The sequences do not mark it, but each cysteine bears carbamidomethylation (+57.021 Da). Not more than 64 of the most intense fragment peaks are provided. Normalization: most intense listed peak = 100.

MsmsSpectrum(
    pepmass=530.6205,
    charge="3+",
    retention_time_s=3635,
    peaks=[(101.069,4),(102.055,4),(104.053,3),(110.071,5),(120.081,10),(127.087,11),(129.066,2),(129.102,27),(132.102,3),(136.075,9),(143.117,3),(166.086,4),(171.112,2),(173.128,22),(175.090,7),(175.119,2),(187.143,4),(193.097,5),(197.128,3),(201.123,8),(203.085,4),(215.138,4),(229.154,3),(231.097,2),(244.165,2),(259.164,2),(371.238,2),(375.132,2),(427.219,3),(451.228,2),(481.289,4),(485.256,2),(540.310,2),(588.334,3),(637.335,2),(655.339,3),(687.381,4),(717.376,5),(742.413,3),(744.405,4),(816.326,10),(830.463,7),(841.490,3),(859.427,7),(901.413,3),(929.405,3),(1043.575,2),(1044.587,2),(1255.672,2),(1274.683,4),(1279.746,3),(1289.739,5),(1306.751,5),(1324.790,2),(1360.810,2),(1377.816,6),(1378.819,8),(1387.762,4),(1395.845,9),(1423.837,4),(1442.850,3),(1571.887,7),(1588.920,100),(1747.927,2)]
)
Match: AMITETIIETDKPK
Estimated probability: 0.90
Competing matches: none found
Modifications: none | Theoretical neutral mass: 1588.8382 Da | Precursor mass error: +0.9 ppm | Share of listed intensity explained: 18% | Cleavages seen: 7 of 13 | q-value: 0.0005 | Protein: Coatomer subunit delta (Arcn1, Q5XJY5) | Position in protein: 198-211 | Species: Mus musculus
Fragment ions: y1-H2O = 129.102, y7 = 830.463, a2 = 175.090, y6 = 717.376, y11 = 1274.683, imm. E = 102.055, b2 = 203.085, y12 = 1387.762, y5 = 588.334, imm. M = 104.053, y9 = 1044.587, y2 = 244.165

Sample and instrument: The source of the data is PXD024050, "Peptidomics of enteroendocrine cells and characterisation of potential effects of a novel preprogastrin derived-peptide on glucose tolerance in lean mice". The sample derives from Mus musculus. Digestion enzyme: none used. Which instrument? Q Exactive.